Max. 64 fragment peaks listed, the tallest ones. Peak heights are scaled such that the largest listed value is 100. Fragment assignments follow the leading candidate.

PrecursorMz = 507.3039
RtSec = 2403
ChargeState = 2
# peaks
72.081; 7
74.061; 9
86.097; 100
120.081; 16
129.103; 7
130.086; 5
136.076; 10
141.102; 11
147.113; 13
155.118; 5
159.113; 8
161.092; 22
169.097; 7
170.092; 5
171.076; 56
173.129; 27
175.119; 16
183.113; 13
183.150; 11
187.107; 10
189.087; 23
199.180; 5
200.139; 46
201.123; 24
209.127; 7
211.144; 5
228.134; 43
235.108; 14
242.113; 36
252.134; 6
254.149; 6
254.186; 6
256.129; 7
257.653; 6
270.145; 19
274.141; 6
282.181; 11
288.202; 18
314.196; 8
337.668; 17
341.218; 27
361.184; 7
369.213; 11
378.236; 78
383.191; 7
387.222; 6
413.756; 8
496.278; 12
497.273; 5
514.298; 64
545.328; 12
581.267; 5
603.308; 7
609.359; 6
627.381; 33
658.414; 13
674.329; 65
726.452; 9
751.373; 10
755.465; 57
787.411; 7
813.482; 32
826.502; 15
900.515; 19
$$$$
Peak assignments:
  72.081 imm(V)
  86.097 imm(L/I)
  173.129 a(2)
  175.119 y(1)
  183.113 b(2)-H2O
  201.123 b(2)
  256.129 int(SSV-H2O)
  257.653 y(4)++
  270.145 b(3)-H2O
  274.141 int(SSV)
  288.202 y(2)
  314.196 y(5)++
  369.213 b(4)-H2O
  387.222 b(4)
  497.273 y(4)-NH3
  514.298 y(4)
  627.381 y(5)
  726.452 y(6)
  813.482 y(7)
  900.515 y(8)
Suggested sequence: LSSVLPEIR (prob. 0.99)
Modified residues: none
Theoretical neutral mass: 1012.5917 Da
Precursor mass error: +1.5 ppm
Cleavages seen: 7 of 8
Protein match: Ig-like domain-containing protein (PSYICH_LOCUS13317, A0A9P0D3B4)
Organism: Psylliodes chrysocephalus
Order not fixed by the main ion series: P6-E7
Probable second peptide in the scan: TSAPLGDLIK/2 at m/z 507.80, with y(1) 147.113, b(2) 189.087, y(5) 545.328, y(6) 658.414, y(7) 755.465, y(8) 826.502

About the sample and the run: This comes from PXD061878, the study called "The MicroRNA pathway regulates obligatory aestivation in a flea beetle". Sampled organism(s): Psylliodes chrysocephalus. Sample conditions: material: whole body, adult females (pool of 4). Enzyme: trypsin. The peptide ions were fragmented by HCD; the mass spectrometer was Q Exactive.